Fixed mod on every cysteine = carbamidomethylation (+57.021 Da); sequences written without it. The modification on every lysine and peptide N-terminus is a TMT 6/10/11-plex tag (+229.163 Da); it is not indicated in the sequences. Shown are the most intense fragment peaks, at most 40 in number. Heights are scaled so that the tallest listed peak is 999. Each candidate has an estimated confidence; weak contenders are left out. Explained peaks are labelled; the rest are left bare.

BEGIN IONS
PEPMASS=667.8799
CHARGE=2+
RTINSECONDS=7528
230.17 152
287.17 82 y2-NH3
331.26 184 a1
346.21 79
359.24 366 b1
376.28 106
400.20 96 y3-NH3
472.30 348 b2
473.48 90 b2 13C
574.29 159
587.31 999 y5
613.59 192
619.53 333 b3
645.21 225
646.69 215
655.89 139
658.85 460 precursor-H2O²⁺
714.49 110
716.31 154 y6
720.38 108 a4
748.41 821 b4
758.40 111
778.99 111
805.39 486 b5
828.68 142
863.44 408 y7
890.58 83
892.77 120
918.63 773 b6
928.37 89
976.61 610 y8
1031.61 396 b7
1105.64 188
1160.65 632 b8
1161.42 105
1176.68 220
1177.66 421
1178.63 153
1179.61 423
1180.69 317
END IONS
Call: ELFEGLLER
Posterior probability: 0.99
PTMs: only the fixed ones | Calculated monoisotopic mass: 1333.7445 Da | Intensity explained: 66% | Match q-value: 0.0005 | Protein: Dynein intermediate chain 2 (PAPYR_2224, A0ABQ8UPV8) | Protein's organism: Paratrimastix pyriformis | Observed mass: 1333.745 Da | Order not shown by the fragments: none

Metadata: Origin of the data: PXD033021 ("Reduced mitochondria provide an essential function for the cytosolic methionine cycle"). Sample organism: Paratrimastix pyriformis. Sample conditions: material: cells; tmt channels: differential centrifugation subcellular fractions (LOPIT). Digest: trypsin. Mass spectrometer: Orbitrap Fusion. Fragmentation method: CID. Low-resolution MS/MS; allow 0.5 m/z on fragment masses.